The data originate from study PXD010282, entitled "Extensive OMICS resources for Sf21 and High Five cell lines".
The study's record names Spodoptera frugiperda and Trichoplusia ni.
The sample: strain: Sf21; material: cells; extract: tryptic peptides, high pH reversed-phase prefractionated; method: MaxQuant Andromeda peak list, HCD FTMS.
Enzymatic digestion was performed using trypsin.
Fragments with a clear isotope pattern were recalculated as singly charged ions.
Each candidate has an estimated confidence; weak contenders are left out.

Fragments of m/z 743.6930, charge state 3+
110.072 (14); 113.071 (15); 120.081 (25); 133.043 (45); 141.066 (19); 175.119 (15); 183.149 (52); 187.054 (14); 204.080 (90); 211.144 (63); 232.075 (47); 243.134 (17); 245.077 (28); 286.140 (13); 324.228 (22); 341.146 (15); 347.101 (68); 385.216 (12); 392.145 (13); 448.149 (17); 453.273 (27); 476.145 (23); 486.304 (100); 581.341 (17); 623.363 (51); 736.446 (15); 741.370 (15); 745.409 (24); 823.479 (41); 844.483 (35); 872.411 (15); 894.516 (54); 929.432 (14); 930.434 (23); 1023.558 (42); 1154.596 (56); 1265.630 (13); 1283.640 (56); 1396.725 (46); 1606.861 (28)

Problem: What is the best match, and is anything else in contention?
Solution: {"C[Carbamidomethyl]ADEFPLLEMEASLHPITR": "99%"}

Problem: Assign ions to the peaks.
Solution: {"H immonium": 110.072, "F immonium": 120.081, "a_1": 133.043, "y_1": 175.119, "PL-CO internal": 183.149, "a_2": 204.080, "PL internal": 211.144, "b_2": 232.075, "LE internal": 243.134, "DE internal": 245.077, "PLL internal": 324.228, "b_3": 347.101, "DEF internal": 392.145, "a_4": 448.149, "PLLE internal": 453.273, "b_4": 476.145, "y_4": 486.304, "y_5": 623.363, "y_6": 736.446, "y_7": 823.479, "y_8": 894.516, "y_9": 1023.558, "y_10": 1154.596, "y_11-H2O": 1265.630, "y_11": 1283.640, "y_12": 1396.725, "y_14": 1606.861}